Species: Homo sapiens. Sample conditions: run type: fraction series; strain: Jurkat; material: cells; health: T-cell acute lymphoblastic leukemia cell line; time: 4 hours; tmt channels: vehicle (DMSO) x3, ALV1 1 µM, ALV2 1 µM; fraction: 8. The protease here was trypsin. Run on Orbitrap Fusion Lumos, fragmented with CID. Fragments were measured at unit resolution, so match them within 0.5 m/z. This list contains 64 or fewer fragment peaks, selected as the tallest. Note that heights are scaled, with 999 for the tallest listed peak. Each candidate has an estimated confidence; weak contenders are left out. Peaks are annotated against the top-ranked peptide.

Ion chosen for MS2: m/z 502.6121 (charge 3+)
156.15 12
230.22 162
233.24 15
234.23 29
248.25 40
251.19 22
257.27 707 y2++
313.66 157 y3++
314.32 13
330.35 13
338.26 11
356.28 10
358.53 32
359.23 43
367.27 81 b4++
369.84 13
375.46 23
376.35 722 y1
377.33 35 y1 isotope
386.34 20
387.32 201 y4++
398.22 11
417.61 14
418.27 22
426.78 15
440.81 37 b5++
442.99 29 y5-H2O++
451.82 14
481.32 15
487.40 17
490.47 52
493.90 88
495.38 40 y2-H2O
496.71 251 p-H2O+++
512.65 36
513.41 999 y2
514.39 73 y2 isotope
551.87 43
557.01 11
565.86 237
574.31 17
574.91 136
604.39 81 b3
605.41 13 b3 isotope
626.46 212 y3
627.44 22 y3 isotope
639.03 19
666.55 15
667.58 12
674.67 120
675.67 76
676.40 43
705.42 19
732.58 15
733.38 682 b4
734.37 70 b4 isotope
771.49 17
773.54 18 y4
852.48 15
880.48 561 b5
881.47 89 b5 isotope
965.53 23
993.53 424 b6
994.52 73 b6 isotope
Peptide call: (tmt)-EMNEFIHK(tmt) (99%)
Modified residues: a TMT 6/10/11-plex tag on the N-terminus and a TMT 6/10/11-plex tag on K8 | Chemical formula: C62[13C]8H110N14[15N]2O18S | Theoretical neutral mass: 1504.8114 Da | Error: +2.0 ppm | Intensity explained: 78% | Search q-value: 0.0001 | Protein match: Arginine/serine-rich protein PNISR (PNISR, Q8TF01) | Organism: Homo sapiens | Stretches of unproven order: E1-N3